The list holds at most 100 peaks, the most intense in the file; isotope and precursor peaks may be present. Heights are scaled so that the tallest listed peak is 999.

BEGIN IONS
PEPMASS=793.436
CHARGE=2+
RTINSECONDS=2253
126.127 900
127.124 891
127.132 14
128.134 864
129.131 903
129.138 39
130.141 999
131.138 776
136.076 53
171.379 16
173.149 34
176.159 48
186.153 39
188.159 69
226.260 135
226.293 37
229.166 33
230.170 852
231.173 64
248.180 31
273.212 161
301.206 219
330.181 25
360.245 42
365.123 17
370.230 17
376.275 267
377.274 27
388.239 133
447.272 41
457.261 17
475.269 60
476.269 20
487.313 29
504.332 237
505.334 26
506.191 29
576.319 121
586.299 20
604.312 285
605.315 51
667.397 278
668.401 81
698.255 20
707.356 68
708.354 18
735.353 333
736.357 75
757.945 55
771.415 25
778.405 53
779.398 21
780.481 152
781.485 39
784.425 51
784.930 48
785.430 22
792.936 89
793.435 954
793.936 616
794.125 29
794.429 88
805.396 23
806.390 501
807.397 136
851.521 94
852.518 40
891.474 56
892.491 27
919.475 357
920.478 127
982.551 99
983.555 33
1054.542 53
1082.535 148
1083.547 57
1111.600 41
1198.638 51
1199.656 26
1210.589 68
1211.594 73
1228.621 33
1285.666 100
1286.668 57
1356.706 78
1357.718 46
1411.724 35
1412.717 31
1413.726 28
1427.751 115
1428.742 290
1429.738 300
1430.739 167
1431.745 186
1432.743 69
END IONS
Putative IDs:
#1 (tmt)-ASSEMALYQK(tmt): 99%
PTMs: a TMT 6/10/11-plex tag on the N-terminus and a TMT 6/10/11-plex tag on K10; Elemental formula: C64[13C]8H118N14[15N]2O21S; Share of listed intensity explained: 84%; Backbone bonds with an ion: 9 of 9; Protein's organism: Homo sapiens; Measured neutral mass: 1584.857 Da
Peak assignments: tag reporter (126.127), tag reporter (127.124), tag reporter (127.132), tag reporter (128.134), tag reporter (129.131), tag reporter (129.138), tag reporter (130.141), tag reporter (131.138), imm Y (136.076), tag ion (230.170), tag ion isotope (231.173), a1 (273.212), b1 (301.206), a2 (360.245), b2-H2O (370.230), y1 (376.275), b2 (388.239), a3 (447.272), b3-H2O (457.261), b3 (475.269), b3 isotope (476.269), y2-NH3 (487.313), y2 (504.332), y2 isotope (505.334), a4 (576.319), b4-H2O (586.299), b4 (604.312), b4 isotope (605.315), y3 (667.397), y3 isotope (668.401), a5 (707.356), a5 isotope (708.354), b5 (735.353), b5 isotope (736.357), y4 (780.481), y4 isotope (781.485), p-H2O²⁺ (784.425), p-H2O²⁺ isotope (784.930), p-H2O²⁺ 2nd isotope (785.430), p²⁺ (793.435), p²⁺ isotope (793.936), b6 (806.390), b6 isotope (807.397), y5 (851.521), y5 isotope (852.518), a7 (891.474), b7 (919.475), b7 isotope (920.478), y6 (982.551), y6 isotope (983.555), a8 (1054.542), b8 (1082.535), b8 isotope (1083.547), y7 (1111.600), y8 (1198.638), b9 (1210.589), b9 isotope (1211.594), y9 (1285.666), y9 isotope (1286.668)

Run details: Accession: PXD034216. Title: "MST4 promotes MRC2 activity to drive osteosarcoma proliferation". The specimen is from Homo sapiens. Experimental condition: strain: SaOS-2; material: osteosarcoma cells; tmt mix: MST4 overexpression and empty vector control, three replicates each. Enzymatic digestion was performed using trypsin. Measured on Orbitrap Fusion (HCD).